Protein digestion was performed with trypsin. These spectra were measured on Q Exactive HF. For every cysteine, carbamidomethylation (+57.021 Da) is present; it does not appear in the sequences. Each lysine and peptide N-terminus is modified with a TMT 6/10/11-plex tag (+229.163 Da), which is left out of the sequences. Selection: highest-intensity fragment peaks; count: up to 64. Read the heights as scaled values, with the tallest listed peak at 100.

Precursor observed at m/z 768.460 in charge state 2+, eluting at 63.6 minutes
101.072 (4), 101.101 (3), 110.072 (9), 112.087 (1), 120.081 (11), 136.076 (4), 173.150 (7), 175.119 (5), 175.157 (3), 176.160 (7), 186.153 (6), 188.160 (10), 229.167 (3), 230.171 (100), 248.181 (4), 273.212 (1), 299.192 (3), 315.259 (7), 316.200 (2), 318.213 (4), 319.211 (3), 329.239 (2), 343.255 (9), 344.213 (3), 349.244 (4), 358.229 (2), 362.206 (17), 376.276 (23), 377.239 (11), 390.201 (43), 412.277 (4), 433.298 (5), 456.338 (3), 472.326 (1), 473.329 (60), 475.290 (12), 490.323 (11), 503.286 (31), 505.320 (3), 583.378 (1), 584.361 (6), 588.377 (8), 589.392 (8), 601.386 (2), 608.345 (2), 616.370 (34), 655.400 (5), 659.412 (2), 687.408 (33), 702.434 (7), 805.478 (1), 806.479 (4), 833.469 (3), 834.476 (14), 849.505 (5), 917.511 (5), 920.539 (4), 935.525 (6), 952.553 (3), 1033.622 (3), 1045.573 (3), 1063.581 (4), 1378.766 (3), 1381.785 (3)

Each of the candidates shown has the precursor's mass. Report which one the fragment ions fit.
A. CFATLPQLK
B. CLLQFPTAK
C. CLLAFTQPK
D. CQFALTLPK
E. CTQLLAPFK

C
Looking at matched b and y ions, we get 2 for A, 6 for B, 14 for C, 4 for D and 2 for E.

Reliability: 99%
Identified fragments: tag ion = 230.17; y2 = 473.33; b1 = 390.20; b3 = 616.37; b4 = 687.41; b2 = 503.29; y1 = 376.28; a1 = 362.21; b5 = 834.48; a2 = 475.29; immonium F = 120.08; a3 = 588.38; y4 = 702.43; b6 = 935.53; y3-NH3 = 584.36; b6-H2O = 917.51; y5 = 849.51; y6 = 920.54; immonium Q = 101.07; b7 = 1063.58; a5 = 806.48; b7-H2O = 1045.57; y7 = 1033.62; y3 = 601.39; a4 = 659.41; y3-H2O = 583.38